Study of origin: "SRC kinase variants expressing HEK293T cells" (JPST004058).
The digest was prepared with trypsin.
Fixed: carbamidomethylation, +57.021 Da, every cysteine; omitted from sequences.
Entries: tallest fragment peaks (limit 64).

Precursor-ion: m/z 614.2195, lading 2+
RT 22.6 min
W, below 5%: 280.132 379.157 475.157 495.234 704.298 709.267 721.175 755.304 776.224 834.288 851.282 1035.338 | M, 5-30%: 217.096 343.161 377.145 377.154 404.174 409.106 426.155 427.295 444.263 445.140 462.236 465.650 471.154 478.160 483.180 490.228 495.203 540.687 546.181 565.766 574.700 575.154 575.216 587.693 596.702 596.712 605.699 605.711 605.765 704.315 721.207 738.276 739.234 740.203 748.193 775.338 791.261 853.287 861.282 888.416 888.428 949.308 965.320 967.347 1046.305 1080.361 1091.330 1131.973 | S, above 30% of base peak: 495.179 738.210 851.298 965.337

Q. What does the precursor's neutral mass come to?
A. From (m/z − 1.00728) × 2 we get 1226.424 Da.

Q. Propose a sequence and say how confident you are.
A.
* FDNLY(+79.97)CCR, 99%

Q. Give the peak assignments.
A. y3 at 495.18; y4 at 738.21; y5 at 851.30; y5^2+ at 426.16; y6 at 965.34; y7 at 1080.36; y7^2+ at 540.69; b3 at 377.15; b4 at 490.23; y3-17 at 478.16; y4-17 at 721.18; a4 at 462.24; precursor-17^2+ at 605.71; int. DNL at 343.16

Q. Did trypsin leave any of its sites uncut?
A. None.

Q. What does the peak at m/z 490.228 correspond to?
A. m/z 490.228 is assigned as b4, that is, the first 4 residues (FDNL), charge 1+.